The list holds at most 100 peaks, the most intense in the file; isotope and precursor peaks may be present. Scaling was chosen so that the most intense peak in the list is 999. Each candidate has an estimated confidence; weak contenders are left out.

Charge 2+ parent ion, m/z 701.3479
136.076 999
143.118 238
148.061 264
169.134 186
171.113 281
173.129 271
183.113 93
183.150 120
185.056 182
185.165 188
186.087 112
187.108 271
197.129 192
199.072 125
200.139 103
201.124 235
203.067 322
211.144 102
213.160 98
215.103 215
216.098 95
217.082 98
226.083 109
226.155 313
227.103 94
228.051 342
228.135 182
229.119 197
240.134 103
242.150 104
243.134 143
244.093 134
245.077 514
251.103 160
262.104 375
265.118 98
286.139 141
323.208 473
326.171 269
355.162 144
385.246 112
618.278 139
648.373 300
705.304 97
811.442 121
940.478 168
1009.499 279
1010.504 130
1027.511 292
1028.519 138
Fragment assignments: 136.076: immonium Y; 148.061: y1; 244.093: y2-18; 245.077: y2-17; 262.104: y2; 323.208: b3; 326.171: internal PLD; 618.278: internal PLDYE; 648.373: b6; 811.442: b7; 940.478: b8; 1009.499: b9-18; 1010.504: b9-18 isotope; 1027.511: b9; 1028.519: b9 isotope
Hits:
1. PPKPLDYESINE [99%]
Chemical formula: C63H96N14O22; Monoisotopic mass: 1400.6824 Da; Order not fixed by the main ion series: P1-K3, P4-D6

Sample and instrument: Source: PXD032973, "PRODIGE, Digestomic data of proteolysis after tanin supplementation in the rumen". The sample was prepared from Medicago x varia. No protease digestion was performed before the peptides were measured.